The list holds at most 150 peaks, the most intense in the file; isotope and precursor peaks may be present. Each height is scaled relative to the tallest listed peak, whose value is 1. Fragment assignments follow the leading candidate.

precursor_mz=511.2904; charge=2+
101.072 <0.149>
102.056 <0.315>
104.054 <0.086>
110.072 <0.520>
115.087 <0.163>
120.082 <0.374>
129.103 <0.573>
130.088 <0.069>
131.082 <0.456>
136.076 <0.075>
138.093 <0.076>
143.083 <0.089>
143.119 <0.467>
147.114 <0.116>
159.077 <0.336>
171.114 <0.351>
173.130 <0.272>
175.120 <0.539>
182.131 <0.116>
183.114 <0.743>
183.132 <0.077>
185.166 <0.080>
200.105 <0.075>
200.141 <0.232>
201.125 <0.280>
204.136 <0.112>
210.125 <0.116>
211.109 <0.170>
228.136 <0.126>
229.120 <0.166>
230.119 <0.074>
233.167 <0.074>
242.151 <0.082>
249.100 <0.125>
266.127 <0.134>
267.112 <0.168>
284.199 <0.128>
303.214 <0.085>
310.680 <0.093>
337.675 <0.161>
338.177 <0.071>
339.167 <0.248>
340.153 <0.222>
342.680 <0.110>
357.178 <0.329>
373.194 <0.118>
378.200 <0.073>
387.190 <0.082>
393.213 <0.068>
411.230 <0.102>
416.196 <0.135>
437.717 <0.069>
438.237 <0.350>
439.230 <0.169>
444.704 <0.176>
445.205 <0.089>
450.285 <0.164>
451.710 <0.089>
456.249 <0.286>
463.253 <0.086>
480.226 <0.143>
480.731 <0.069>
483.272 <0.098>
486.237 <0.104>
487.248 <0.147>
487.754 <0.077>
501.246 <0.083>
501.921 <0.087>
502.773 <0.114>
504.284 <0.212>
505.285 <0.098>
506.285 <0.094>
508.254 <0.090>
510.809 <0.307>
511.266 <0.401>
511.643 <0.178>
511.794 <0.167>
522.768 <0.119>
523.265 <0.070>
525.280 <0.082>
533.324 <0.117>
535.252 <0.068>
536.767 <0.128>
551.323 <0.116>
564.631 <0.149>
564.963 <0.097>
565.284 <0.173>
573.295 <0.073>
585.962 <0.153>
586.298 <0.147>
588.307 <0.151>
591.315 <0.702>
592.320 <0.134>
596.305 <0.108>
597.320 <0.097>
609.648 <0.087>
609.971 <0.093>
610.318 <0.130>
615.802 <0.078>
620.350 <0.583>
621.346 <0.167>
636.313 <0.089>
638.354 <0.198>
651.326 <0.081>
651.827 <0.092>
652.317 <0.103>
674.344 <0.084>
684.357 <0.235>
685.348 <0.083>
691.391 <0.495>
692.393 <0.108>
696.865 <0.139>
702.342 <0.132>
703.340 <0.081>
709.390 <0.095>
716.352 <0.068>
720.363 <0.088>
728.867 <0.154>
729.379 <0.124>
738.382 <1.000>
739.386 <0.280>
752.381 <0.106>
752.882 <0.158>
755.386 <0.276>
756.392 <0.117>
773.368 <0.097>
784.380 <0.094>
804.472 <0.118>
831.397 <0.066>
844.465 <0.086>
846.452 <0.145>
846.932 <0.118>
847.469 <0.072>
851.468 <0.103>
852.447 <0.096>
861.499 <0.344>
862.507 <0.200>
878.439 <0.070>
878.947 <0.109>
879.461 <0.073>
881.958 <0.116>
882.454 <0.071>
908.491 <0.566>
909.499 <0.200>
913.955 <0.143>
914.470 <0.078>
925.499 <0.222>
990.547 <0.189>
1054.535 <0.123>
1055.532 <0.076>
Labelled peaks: 147.11: y1, 204.14: y2, 504.28: y6, 591.32: y7, 738.38: y8, 851.47: y9, 908.49: y10, 171.11: b2, 284.20: b3, 129.10: y1-H2O, 130.09: y1-NH3, 143.12: a2, 502.77: p-NH3^2+, 120.08: immonium F, 505.29: y6 isotope, 592.32: y7 isotope, 739.39: y8 isotope, 909.50: y10 isotope
Best match: IGIFSGSGVGK [99%]
Modifications: none | Elemental formula: C46H76N12O14 | Calculated monoisotopic mass: 1020.5604 Da | Precursor mass error: +5.7 ppm | Share of listed intensity explained: 22% | Protein: Flagellum-specific ATP synthase (DEACI_0267, A0A8S0Y4I3) | Residues: 147-157
Probably mixed in: QVEVLSAAGLEHQHEGLASM(+15.99)FKR (5+, m/z 511.47): 175.12: y1, 228.14: b2, 303.21: y2, 357.18: b3, 450.29: y3, 456.25: b4, 597.32: y4, 684.36: y5, 925.50: y8

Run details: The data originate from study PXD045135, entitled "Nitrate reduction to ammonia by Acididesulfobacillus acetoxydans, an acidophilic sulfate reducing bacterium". Sample organism: Acididesulfobacillus acetoxydans. Recorded for this sample: strain: DSM 29876; material: cells; medium: anoxic basal medium with glycerol and yeast extract; time: mid-exponential phase; treatment: sulfate as electron acceptor (20 mM sulfate). Proteins were digested with trypsin. For these measurements the instrument was Orbitrap Exploris 480 and fragmentation was done by HCD.